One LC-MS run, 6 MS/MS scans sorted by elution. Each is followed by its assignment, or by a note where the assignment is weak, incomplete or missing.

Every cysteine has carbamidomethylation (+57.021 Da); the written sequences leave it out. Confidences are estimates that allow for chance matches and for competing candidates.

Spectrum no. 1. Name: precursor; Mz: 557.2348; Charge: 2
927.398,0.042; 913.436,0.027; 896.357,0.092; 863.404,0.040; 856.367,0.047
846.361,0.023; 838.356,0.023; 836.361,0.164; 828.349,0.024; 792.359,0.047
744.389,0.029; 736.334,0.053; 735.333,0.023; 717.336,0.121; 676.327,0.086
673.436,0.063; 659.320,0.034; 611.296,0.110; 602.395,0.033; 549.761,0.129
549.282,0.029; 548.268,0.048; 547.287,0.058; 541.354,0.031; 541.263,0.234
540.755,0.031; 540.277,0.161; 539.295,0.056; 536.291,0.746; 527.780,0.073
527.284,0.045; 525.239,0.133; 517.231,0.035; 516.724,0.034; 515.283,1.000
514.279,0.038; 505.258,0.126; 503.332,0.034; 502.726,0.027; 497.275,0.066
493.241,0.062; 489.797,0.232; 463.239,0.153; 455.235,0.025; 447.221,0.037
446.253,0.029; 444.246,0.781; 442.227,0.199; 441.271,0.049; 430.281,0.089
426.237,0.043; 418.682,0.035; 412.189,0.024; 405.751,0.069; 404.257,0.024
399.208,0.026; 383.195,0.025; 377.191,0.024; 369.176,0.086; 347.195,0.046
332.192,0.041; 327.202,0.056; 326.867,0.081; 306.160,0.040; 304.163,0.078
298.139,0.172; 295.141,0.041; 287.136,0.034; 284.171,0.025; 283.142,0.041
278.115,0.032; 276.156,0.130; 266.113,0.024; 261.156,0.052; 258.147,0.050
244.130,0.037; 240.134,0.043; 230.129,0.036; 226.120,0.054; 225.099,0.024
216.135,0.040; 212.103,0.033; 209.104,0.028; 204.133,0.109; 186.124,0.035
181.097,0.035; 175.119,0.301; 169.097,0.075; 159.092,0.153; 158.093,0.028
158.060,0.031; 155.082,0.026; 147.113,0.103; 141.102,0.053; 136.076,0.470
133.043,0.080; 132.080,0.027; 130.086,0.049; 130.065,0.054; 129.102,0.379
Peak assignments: {"136.076": "immonium Y", "129.102": "y1-H2O", "836.361": "y7", "147.113": "y1", "676.327": "y6", "133.043": "immonium C(cam)", "261.156": "y2", "130.086": "y1-NH3", "548.268": "y5", "332.192": "y3", "447.221": "y4", "244.130": "y2-NH3", "418.682": "y7++", "278.115": "b3"}
Possible sequences:
#1 GGYCQTN[Deamidated]ANK (confidence 85%)
#2 GGYCQ[Deamidated]TNANK (confidence 5%)
Positional isomers that this scan does not fully resolve.
Matched intensity: 17% | Precursor neutral mass: 1112.455 Da

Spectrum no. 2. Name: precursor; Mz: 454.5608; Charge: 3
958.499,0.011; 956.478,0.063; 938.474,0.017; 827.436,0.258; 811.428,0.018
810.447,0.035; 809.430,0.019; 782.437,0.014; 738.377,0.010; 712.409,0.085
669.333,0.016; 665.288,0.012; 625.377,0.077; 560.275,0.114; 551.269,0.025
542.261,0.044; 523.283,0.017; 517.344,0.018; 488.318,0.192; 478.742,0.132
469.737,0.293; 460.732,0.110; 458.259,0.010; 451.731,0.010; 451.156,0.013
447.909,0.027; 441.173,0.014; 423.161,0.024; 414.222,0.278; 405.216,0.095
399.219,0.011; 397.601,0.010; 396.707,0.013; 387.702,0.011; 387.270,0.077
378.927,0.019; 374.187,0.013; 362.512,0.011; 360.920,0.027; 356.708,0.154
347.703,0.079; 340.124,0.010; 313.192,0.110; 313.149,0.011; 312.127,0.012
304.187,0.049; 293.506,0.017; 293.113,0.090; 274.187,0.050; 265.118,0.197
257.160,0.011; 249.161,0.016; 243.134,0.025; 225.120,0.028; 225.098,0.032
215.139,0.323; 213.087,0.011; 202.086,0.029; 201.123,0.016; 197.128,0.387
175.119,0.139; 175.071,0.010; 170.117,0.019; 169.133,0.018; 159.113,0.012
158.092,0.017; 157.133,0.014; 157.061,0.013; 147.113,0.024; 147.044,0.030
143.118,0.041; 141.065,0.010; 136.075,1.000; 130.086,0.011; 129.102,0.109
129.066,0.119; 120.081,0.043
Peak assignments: {"136.075": "immonium Y", "215.139": "a2", "469.737": "y8-H2O++", "414.222": "y7++", "827.436": "y7", "265.118": "YE-CO internal", "488.318": "y4", "356.708": "y6++", "175.119": "y1", "478.742": "y8++", "560.275": "y9++", "313.192": "y5++", "405.216": "y7-H2O++", "293.113": "YE internal", "712.409": "y6", "347.703": "y6-H2O++", "387.270": "y3", "625.377": "y5", "956.478": "y8", "274.187": "y2", "304.187": "y5-H2O++", "225.098": "SH internal", "225.120": "b2-H2O", "243.134": "b2", "551.269": "y9-H2O++", "809.430": "y7-H2O", "158.092": "y1-NH3", "938.474": "y8-H2O", "441.173": "N[Deamidated]SHT internal", "257.160": "y2-NH3", "340.124": "N[Deamidated]SH internal"}
Possible sequences:
#1 EIYEN[Deamidated]SHTLVR (confidence 99%)
Matched intensity: 73% | Precursor neutral mass: 1360.661 Da

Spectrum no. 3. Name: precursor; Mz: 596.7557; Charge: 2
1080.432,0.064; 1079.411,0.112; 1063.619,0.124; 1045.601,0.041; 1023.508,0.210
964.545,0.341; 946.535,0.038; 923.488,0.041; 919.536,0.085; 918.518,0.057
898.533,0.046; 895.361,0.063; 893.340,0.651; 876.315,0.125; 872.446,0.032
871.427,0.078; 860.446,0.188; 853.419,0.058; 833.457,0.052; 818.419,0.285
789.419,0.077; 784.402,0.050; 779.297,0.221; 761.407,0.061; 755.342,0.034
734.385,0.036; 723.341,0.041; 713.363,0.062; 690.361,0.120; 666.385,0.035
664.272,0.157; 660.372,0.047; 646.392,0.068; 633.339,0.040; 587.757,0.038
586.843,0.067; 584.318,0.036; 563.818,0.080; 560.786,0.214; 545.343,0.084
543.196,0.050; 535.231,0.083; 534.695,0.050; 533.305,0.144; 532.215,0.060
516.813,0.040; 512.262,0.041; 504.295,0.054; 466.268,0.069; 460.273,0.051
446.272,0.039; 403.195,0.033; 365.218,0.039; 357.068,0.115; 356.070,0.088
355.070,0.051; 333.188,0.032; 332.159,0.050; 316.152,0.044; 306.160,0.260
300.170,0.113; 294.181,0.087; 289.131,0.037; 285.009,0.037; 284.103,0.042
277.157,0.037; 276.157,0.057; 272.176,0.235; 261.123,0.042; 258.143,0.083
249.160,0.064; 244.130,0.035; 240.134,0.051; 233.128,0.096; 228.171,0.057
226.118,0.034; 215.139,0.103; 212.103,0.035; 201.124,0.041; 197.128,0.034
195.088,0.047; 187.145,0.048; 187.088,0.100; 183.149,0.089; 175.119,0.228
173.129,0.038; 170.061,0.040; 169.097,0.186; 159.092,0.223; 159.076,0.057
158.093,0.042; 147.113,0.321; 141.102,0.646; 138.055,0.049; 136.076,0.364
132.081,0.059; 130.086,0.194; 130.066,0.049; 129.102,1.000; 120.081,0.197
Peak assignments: {"893.340": "y7", "306.160": "y2", "272.176": "a2", "175.119": "y1", "159.092": "immonium W", "779.297": "y6", "664.272": "y5", "876.315": "y7-NH3", "300.170": "b2", "1079.411": "y8", "535.231": "y4", "158.093": "y1-NH3", "289.131": "y2-NH3"}
Possible sequences:
#1 IWNN[Deamidated]ENDMR (confidence 98%)
Matched intensity: 23% | Precursor neutral mass: 1191.497 Da

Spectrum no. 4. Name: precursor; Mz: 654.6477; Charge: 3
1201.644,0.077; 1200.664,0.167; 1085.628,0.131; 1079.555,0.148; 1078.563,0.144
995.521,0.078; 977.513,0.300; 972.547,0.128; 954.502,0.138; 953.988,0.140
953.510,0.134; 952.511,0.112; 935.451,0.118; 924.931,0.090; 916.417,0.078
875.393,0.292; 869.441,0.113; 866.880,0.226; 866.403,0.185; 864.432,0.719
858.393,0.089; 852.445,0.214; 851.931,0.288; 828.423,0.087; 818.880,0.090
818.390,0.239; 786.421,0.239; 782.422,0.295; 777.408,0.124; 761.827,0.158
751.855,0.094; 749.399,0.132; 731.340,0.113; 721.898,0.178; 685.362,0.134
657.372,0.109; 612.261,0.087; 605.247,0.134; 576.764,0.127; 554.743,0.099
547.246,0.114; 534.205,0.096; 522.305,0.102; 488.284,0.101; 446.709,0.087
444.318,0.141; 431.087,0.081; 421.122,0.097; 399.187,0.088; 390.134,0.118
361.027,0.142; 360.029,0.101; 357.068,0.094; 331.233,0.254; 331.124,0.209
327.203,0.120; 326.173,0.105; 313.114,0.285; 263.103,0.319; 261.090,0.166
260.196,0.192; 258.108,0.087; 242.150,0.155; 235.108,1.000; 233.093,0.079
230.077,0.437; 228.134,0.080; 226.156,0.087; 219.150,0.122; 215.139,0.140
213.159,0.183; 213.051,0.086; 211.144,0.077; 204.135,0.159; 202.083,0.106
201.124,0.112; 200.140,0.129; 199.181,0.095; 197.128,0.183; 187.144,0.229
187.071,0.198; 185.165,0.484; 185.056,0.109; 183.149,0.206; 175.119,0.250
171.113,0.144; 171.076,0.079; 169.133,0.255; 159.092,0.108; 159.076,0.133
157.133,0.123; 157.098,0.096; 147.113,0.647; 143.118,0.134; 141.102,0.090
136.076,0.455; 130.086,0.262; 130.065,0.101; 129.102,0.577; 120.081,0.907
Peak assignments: {"185.165": "a2", "136.076": "immonium Y", "782.422": "y6", "875.393": "y15++", "175.119": "y1", "866.880": "y15-NH3++", "213.159": "b2", "761.827": "y13++", "685.362": "y5", "327.203": "b3", "869.441": "y7", "522.305": "y4", "924.931": "y16++", "612.261": "y10++", "916.417": "y16-NH3++"}
Possible sequences:
#1 LVNIAIDDSNSPYYALR with a calcium ion in place of two protons (+37.947 Da); the site is not settled (confidence 75%)
#2 something else (confidence 25%)
Precursor neutral mass: 1960.921 Da

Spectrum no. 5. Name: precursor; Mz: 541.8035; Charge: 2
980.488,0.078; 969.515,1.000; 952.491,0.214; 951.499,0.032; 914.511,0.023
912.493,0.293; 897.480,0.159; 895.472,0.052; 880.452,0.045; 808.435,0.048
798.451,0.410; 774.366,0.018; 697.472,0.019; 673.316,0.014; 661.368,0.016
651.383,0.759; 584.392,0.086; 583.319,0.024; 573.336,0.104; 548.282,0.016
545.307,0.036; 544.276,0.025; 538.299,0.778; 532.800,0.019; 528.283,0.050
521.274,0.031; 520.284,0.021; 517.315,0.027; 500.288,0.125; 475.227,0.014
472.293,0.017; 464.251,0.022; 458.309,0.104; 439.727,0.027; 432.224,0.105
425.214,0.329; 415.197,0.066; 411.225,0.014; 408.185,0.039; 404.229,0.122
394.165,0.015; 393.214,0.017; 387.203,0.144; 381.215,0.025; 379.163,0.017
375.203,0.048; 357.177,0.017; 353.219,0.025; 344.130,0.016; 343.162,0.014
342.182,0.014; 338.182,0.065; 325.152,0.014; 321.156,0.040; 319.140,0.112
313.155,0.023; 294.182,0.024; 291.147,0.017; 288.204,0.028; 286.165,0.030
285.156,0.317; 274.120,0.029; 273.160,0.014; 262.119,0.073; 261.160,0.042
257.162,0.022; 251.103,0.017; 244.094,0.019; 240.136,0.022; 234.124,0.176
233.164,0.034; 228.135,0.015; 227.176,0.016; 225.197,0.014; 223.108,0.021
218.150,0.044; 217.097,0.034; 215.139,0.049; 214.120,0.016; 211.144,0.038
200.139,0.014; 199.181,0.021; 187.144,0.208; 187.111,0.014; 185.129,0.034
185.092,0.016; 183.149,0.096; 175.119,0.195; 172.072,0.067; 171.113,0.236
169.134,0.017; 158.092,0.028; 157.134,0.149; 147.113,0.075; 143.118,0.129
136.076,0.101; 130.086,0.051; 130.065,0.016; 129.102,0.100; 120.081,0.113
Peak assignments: {"969.515": "y8", "538.299": "y4", "651.383": "y5", "798.451": "y6", "425.214": "y3", "285.156": "b3", "912.493": "y7", "171.113": "b2", "952.491": "y8-NH3", "175.119": "y1", "234.124": "NF-CO internal", "143.118": "a2", "404.229": "a4", "120.081": "immonium F", "319.140": "GNF internal", "432.224": "b4", "136.076": "immonium Y", "262.119": "NF internal", "172.072": "GN internal", "415.197": "b4-NH3", "338.182": "y2", "895.472": "y7-NH3", "528.283": "b5-NH3", "375.203": "NFL internal", "261.160": "FL internal", "321.156": "y2-NH3", "408.185": "y3-NH3", "545.307": "b5", "233.164": "FL-CO internal", "951.499": "y8-H2O", "521.274": "y4-NH3", "158.092": "y1-NH3", "517.315": "a5", "257.162": "a3", "223.108": "SY-CO internal", "520.284": "y4-H2O", "199.181": "LL-CO internal", "532.800": "precursor-H2O++", "251.103": "SY internal", "227.176": "LL internal"}
Possible sequences:
#1 IGNFLLSYR (confidence 99%)
Matched intensity: 71% | Precursor neutral mass: 1081.592 Da

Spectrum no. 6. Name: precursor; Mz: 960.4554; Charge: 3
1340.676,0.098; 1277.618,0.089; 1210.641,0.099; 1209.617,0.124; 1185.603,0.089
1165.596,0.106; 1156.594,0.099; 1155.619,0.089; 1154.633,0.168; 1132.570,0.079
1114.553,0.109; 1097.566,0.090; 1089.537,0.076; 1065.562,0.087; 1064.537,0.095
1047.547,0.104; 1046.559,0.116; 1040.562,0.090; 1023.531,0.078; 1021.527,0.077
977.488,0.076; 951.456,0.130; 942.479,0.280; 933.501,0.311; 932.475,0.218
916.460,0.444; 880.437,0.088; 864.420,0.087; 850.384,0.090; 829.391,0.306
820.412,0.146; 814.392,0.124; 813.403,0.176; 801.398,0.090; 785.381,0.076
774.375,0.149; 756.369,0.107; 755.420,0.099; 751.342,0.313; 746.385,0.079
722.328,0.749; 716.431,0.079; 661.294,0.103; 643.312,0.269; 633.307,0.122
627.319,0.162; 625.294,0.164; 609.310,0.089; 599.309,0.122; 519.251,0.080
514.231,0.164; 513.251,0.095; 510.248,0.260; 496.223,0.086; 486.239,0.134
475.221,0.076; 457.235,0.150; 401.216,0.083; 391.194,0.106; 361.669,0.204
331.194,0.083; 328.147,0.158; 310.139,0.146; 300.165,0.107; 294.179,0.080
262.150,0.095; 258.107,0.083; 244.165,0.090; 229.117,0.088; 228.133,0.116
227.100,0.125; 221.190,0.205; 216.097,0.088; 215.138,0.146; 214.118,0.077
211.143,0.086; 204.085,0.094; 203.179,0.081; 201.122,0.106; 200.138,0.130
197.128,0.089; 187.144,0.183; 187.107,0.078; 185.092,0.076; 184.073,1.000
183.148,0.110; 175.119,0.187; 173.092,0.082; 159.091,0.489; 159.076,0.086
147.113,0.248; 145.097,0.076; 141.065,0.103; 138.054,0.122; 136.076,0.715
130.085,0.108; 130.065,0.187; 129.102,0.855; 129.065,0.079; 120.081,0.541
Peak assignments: {"129.102": "y1-H2O", "136.076": "immonium Y", "159.091": "immonium W", "829.391": "y14++", "147.113": "y1", "951.456": "y8", "130.085": "y1-NH3", "1064.537": "y9", "244.165": "y2", "331.194": "y3", "187.107": "a2"}
Possible sequences:
#1 VN[Deamidated]GGYESTQATIMVYEAIAEYWASPK (confidence 20%)
#2 VNGGYESTQATIMVYEAIAEYWASPK isolated at M+1 (confidence 15%)
#3 VNGGYESTQ[Deamidated]ATIMVYEAIAEYWASPK (confidence 5%)
#4 something else (confidence 60%)
The 1 Da shift has two readings: isotope or deamidation.
Precursor neutral mass: 2878.344 Da

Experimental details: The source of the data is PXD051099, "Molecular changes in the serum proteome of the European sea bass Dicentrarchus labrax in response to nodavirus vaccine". The biological material was derived from Dicentrarchus labrax. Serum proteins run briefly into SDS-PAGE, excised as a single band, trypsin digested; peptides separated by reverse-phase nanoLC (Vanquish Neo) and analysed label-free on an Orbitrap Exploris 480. Sample conditions: material: blood serum. Proteins were cut into peptides with trypsin. Analysis was carried out on Orbitrap Exploris 480.